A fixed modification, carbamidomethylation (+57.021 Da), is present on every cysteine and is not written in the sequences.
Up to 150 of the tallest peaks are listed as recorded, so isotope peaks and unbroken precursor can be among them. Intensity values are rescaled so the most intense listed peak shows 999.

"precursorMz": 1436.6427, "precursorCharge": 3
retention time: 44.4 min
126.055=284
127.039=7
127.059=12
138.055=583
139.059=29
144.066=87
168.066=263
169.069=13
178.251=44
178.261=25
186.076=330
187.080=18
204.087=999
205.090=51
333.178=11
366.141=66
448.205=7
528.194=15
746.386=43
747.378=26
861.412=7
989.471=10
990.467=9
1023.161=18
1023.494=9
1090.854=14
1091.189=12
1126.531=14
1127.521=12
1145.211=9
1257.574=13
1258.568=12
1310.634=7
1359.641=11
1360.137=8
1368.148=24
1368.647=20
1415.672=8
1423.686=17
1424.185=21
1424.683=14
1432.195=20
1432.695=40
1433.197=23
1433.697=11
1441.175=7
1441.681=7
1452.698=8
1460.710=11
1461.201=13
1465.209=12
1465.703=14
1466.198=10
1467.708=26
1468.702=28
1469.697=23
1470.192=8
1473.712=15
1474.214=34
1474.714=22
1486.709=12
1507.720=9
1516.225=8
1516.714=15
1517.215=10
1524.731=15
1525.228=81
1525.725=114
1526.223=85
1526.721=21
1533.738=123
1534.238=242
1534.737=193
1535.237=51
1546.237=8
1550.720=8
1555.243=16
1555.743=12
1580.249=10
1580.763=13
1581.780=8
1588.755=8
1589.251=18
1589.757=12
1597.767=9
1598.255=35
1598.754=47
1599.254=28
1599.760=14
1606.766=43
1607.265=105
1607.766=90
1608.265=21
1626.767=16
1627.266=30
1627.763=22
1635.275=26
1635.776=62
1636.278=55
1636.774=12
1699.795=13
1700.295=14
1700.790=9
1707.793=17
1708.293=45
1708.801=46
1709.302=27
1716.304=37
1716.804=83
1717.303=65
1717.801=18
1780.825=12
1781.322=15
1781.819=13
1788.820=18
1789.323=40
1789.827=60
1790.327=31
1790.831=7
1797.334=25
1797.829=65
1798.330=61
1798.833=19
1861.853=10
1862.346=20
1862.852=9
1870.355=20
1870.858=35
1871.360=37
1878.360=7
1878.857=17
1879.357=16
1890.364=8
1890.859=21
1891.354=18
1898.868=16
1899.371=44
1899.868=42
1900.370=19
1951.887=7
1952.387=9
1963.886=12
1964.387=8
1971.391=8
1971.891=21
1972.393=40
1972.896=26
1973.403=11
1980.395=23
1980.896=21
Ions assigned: 204.087 oxonium HexNAc | 138.055 oxonium HexNAc fragment | 186.076 oxonium HexNAc-H2O | 168.066 oxonium HexNAc-2H2O | 1534.238 Y1^2+i | 1534.737 Y1^2+2i | 1533.738 Y1^2 | 1607.265 Y1+Fuc^2+i | 1607.766 Y1+Fuc^2+2i | 144.066 oxonium HexNAc fragment | 1716.804 Y3^2+i | 366.141 oxonium HexHexNAc | 1797.829 Y4^2+i | 1717.303 Y3^2+2i | 1635.776 Y2^2+i | 1798.330 Y4^2+2i | 1636.278 Y2^2+2i | 205.090 oxonium HexNAc+i | 1535.237 Y1^2+3i | 1708.801 Y2+Fuc^2+i | 1708.293 Y2+Fuc^2 | 1606.766 Y1+Fuc^2 | 746.386 y6 | 1432.695 Y0^2+i | 1716.304 Y3^2 | 139.059 oxonium HexNAc fragment+i | 1468.702 y12+i | 1709.302 Y2+Fuc^2+2i | 747.378 b13^2 | 1635.275 Y2^2 | 1467.708 y12 | 1797.334 Y4^2 | 1469.697 y12+2i | 1433.197 Y0^2+2i | 1608.265 Y1+Fuc^2+3i | 1432.195 Y0^2 | 1798.833 Y4^2+3i | 187.080 oxonium HexNAc-H2O+i | 1717.801 Y3^2+3i | 528.194 oxonium Hex2HexNAc | 1126.531 y9 | 169.069 oxonium HexNAc-2H2O+i | 1257.574 y10 | 1636.774 Y2^2+3i | 1258.568 y10+i | 1433.697 Y0^2+3i | 333.178 y3 | 989.471 y8 | 990.467 y8+i
Assignment: QFN(+1444.53)STFRSVSELPIMHQDWLNGKE
P(correct): 90%
Modified residues: an N-glycan of composition HexNAc4Hex3Fuc1 on N3
Elemental formula: C183H283N39O78S
Monoisotopic mass: 4306.9098 Da
Intensity explained: 66%
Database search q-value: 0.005
Precursor neutral mass: 4306.906 Da

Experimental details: Sample species: Homo sapiens. Conditions of this sample: material: cell lysate affinity pull-down; extract: anti-HA pull-down. Proteolytic enzyme: Glu-C. The mass spectrometer used was Orbitrap Fusion Lumos, with HCD as the fragmentation method.